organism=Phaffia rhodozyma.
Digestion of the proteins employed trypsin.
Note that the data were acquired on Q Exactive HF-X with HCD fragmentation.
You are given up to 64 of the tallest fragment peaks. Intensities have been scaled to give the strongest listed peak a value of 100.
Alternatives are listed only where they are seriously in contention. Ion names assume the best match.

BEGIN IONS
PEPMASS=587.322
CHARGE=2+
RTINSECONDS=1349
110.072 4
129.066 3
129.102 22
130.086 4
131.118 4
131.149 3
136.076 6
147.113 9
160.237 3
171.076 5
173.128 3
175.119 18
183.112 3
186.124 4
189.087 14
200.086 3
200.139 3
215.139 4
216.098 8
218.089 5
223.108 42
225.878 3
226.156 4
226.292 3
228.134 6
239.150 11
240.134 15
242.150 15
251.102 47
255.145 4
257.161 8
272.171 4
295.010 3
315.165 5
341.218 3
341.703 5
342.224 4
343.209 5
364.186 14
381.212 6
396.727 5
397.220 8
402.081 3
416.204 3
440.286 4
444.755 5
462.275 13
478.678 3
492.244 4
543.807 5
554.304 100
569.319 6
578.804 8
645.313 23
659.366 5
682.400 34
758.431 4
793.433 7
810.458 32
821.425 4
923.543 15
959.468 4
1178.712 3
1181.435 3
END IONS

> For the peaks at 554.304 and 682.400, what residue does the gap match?
They sit 128.096 apart, and that matches lysine (K) (residue mass 128.095).

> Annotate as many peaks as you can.
136.076 (imm Y), 175.119 (y1), 223.108 (a2), 226.156 (int(KP)), 242.150 (int(LQ)), 251.102 (b2), 257.161 (int(QK)), 341.703 (y6++), 343.209 (y3), 364.186 (b3), 397.220 (y7-NH3++), 462.275 (y8++), 492.244 (b4), 543.807 (y9++), 554.304 (y5), 578.804 (precursor-NH3++), 682.400 (y6), 793.433 (y7-NH3), 810.458 (y7), 923.543 (y8)

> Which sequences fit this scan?
1) SYLQKPNPAR 95%

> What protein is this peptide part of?
Actin-related protein-Arp4p/Act3p (A0A0F7SEI6), residues 227 to 236.

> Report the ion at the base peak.
That's y5 at m/z 554.304, in other words the last 5 residues (PNPAR), charge 1+.